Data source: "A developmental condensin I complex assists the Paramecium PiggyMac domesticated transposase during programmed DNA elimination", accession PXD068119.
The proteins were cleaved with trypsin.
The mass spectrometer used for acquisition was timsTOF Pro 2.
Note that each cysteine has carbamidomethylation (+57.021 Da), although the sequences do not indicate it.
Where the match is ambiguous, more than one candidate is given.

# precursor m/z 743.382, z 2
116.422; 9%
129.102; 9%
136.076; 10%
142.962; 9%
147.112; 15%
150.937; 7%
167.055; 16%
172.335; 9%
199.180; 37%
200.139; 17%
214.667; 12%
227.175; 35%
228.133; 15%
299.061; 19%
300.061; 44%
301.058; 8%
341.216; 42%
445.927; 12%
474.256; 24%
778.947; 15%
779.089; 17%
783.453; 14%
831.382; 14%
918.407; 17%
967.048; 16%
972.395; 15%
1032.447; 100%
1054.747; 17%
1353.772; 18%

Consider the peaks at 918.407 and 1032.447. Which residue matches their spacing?
With a residue mass of 114.043, asparagine (N) matches the gap of 114.040.

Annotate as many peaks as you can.
y1-H2O+ (129.102), y1+ (147.112), a2+ (199.180), internal-LN-CO (200.139), b2+ (227.175), internal-LN (228.133), b3+ (341.216), y4+ (474.256), y7+ (831.382), y8+ (918.407), y9+ (1032.447)

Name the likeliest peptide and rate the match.
LLNLNSNENPTEK
Estimated confidence: very strong